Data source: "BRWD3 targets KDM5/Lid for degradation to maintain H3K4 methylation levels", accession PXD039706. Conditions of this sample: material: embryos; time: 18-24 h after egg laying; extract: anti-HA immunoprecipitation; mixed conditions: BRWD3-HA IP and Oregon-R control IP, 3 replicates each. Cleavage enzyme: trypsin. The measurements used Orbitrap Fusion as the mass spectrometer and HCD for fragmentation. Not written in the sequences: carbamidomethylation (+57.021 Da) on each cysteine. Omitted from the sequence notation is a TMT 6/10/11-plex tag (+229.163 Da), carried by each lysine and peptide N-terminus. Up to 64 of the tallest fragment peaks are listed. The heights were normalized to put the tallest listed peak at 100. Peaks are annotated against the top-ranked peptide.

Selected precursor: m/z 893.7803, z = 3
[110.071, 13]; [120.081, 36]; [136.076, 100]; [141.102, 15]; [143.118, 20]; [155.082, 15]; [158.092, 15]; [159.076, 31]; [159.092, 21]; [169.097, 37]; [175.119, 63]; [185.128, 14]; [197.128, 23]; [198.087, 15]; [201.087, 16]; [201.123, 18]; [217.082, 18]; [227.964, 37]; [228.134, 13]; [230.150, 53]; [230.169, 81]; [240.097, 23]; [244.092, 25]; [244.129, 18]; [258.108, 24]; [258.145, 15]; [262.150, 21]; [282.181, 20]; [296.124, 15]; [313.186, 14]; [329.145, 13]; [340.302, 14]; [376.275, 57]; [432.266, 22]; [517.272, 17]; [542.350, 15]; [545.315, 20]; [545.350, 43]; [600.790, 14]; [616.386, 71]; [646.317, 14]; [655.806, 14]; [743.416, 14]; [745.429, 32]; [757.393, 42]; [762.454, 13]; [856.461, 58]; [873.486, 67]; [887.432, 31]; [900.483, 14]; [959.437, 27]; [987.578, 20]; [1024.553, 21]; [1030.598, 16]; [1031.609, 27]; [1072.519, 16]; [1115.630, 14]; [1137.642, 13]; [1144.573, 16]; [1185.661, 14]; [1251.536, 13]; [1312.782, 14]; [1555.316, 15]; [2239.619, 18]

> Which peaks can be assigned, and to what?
{"175.119": "y1", "517.272": "y4", "646.317": "y5", "959.437": "y8", "1072.519": "y9", "545.315": "b3", "757.393": "b5", "856.461": "b6", "1024.553": "b8", "1137.642": "b9", "158.092": "y1-NH3", "282.181": "PAI internal", "120.081": "immonium F", "136.076": "immonium Y", "230.169": "whole tag"}

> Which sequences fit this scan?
{"DSIPDVPAIYFCLPTDENLDR": 0.99}